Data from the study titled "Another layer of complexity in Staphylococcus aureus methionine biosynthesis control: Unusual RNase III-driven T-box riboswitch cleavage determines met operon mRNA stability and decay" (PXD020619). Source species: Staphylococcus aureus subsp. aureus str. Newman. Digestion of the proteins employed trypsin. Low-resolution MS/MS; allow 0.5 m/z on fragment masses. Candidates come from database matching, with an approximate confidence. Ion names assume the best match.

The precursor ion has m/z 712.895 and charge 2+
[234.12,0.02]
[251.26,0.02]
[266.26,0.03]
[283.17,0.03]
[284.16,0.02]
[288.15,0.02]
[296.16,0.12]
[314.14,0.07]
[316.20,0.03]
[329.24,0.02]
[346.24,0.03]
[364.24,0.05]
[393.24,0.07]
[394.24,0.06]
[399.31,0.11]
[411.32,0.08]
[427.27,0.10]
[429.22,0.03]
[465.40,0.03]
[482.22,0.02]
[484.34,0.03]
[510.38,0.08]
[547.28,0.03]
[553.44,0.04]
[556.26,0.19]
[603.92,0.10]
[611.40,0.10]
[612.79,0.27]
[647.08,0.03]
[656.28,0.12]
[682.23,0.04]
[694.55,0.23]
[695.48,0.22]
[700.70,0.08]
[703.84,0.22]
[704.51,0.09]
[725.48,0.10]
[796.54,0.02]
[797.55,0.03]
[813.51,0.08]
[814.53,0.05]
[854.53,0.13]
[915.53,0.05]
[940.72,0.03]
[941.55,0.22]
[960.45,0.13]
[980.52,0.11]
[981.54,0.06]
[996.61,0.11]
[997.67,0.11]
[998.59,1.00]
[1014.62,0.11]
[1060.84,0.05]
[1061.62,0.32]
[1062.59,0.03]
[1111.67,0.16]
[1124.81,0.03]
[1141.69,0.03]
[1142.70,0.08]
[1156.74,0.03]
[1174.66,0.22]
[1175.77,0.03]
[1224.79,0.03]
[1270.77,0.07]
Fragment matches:
y9 998.59
y11++ 612.79
y8 941.55
precursor-H2O++ 703.84
y10++ 556.26
y10 1111.67
y7 854.53
b3-H2O 296.16
y12++ 656.28
a4 399.31
y9-H2O 980.52
b10-NH3 997.67
b10-H2O 996.61
b10 1014.62
y5 611.40
b4 427.27
y11-H2O++ 603.92
y6 725.48
b11 1142.70
y3 411.32
y4 510.38
b3 314.14
b12 1270.77
y3-H2O 393.24
b8 814.53
b9 915.53
b6-H2O 553.44
b8-NH3 797.55
y2-NH3 266.26
y2 283.17
b11-H2O 1124.81
y11 1224.79
b5 484.34
b8-H2O 796.54
Call: ISLIGSENTVQQK(+8)
ID confidence: almost certain
Chemical formula: C54[13C]6H105N15[15N]2O22
Explained intensity: 67%
Bond coverage: 12 of 12
Measured neutral mass: 1423.775 Da